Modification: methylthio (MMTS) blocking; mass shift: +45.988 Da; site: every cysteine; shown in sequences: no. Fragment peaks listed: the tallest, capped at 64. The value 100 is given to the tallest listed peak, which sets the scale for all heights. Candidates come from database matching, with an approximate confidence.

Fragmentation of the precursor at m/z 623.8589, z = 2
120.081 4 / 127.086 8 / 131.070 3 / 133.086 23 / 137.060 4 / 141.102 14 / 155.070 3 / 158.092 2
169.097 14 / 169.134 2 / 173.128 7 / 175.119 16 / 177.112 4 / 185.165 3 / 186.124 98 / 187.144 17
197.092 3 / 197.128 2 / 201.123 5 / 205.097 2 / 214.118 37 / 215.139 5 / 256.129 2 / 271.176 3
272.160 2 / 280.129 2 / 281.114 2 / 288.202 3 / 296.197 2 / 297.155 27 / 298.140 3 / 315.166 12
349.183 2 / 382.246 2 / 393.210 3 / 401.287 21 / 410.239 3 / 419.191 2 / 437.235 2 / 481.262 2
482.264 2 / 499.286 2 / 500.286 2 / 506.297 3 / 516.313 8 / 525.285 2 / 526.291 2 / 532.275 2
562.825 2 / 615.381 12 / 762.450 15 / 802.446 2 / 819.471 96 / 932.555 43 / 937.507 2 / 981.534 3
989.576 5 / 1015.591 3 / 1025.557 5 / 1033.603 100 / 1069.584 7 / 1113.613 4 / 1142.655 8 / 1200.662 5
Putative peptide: NVTLGFVDLLR (confidence 99%)
Mods: none
Theoretical neutral mass: 1245.7081 Da
Error: -3.9 ppm
Intensity explained: 79%
Order not fixed by the main ion series: N1-V2
Labelled peaks: 120.08 [immonium F] | 158.09 [y1-NH3] | 173.13 [internal-VT-CO] | 175.12 [y1] | 186.12 [a2] | 187.14 [internal-TL-CO] | 197.09 [b2-NH3] | 197.13 [internal-TL-H2O] | 201.12 [internal-VT] | 205.10 [internal-GF] | 214.12 [b2] | 215.14 [internal-TL] | 271.18 [y2-NH3] | 272.16 [internal-TLG] | 288.20 [y2] | 297.16 [b3-H2O] | 298.14 [b3-NH3] | 315.17 [b3] | 401.29 [y3] | 410.24 [y7^2+] | 419.19 [internal-GFVD] | 499.29 [y4-NH3] | 516.31 [y4] | 615.38 [y5] | 762.45 [y6] | 802.45 [y7-NH3] | 819.47 [y7] | 932.56 [y8] | 1015.59 [y9-H2O] | 1033.60 [y9]

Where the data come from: The sample under study is from Marchantia polymorpha. Digestion of the proteins employed trypsin. Fragmentation by HCD; spectra measured on Orbitrap Exploris 480.